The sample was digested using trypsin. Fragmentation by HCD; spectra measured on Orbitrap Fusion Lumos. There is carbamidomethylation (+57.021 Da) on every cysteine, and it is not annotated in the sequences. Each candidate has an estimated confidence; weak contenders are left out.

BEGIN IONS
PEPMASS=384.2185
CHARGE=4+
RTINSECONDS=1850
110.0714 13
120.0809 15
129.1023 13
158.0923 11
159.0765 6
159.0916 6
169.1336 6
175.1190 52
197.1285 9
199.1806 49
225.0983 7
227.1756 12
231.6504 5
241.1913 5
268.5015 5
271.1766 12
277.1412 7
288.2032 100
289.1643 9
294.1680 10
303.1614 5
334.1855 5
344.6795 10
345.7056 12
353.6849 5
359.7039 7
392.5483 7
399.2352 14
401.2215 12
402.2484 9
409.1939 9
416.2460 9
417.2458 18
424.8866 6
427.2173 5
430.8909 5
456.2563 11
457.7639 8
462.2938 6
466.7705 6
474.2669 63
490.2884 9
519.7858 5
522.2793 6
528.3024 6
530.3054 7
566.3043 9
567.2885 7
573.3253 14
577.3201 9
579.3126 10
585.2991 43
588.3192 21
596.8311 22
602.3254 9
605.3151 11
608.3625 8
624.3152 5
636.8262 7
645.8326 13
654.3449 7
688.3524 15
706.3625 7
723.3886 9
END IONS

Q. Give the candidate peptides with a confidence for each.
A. LLDHRPVTQGEIR
Probability: 99%

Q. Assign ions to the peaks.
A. 110.0714 imm H, 158.0923 y1-NH3+, 169.1336 internal-PV-CO, 175.1190 y1+, 197.1285 internal-PV, 199.1806 a2+, 227.1756 b2+, 271.1766 y2-NH3+, 288.2032 y2+, 294.1680 internal-HR, 399.2352 y3-H2O+, 409.1939 internal-DHR, 416.2460 b7++, 417.2458 y3+, 456.2563 y4-H2O+, 457.7639 b8-H2O++, 466.7705 b8++, 474.2669 y4+, 490.2884 internal-HRPV, 519.7858 y9-NH3++, 522.2793 internal-LDHR, 528.3024 y9++, 585.2991 y5-NH3+, 588.3192 y10-NH3++, 596.8311 y10++, 602.3254 y5+, 645.8326 y11-NH3++, 654.3449 y11++

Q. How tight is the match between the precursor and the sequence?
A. Calculated m/z 384.2179 implies an error of +1.7 ppm.

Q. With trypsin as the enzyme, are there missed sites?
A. No site was missed.

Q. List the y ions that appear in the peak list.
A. y1, y2, y3, y4, y5, y9, y10 and y11.